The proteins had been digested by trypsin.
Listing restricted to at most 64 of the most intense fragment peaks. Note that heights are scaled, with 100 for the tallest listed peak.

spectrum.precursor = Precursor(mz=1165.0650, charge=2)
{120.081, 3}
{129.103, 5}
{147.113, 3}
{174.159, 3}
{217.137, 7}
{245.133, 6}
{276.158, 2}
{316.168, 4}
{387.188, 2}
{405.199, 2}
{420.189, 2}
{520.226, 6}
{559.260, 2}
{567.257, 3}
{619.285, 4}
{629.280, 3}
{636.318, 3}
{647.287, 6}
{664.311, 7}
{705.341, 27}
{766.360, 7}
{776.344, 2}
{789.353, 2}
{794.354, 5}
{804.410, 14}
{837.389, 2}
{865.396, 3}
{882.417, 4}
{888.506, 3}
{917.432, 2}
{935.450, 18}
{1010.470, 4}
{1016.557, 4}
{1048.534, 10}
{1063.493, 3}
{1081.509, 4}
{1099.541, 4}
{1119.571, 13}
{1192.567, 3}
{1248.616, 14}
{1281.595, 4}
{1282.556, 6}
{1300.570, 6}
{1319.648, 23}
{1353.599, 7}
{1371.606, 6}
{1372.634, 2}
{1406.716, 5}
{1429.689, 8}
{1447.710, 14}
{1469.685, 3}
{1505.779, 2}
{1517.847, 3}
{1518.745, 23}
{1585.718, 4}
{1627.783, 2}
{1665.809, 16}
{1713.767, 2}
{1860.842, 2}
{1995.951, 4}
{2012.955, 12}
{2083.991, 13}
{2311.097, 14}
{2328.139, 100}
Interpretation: MLASNFFAQAEALMVGKDEEK - 99%
Modifications: none
Theoretical neutral mass: 2328.1130 Da
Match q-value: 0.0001
Observed mass: 2328.115 Da
Peak assignments: imm F 120.081 | y_1-H2O 129.103 | y_1 147.113 | a_2 217.137 | b_2 245.133 | y_2 276.158 | b_3 316.168 | y_3-H2O 387.188 | y_3 405.199 | internal-ASNF 420.189 | y_4 520.226 | a_6 636.318 | b_6-NH3 647.287 | b_6 664.311 | y_6 705.341 | b_7-NH3 794.354 | y_7 804.410 | b_8-NH3 865.396 | b_8 882.417 | y_8-H2O 917.432 | y_8 935.450 | b_9 1010.470 | y_9 1048.534 | b_10-H2O 1063.493 | b_10 1081.509 | y_20 2+ 1099.541 | y_10 1119.571 | y_11 1248.616 | b_12 1281.595 | y_12 1319.648 | y_13-H2O 1429.689 | y_13 1447.710 | y_14 1518.745 | y_15 1665.809 | y_18-H2O 1995.951